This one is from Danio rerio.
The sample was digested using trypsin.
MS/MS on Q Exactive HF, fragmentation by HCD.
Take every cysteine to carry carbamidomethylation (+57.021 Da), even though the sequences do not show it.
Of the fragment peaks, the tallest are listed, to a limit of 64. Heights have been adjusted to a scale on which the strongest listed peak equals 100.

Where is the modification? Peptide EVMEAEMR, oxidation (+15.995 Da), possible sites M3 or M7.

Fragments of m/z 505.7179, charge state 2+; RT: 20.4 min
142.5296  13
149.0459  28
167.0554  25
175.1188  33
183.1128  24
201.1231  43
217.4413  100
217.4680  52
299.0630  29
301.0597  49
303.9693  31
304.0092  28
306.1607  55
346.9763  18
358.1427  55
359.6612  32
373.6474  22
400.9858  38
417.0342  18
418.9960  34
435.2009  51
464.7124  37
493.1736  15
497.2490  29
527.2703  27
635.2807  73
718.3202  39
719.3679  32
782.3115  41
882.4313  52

y2 at 306.1607, y3 at 435.2009 and y5 at 635.2807: consistent with M3, not with M7. Localized to M3: EVM[Oxidation]EAEMR.

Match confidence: confident, 99%
Peaks accounted for: 175.1188 y1 | 201.1231 a2 | 306.1607 y2 | 358.1427 b3-H2O | 435.2009 y3 | 635.2807 y5 | 718.3202 y6-CH4SO | 782.3115 y6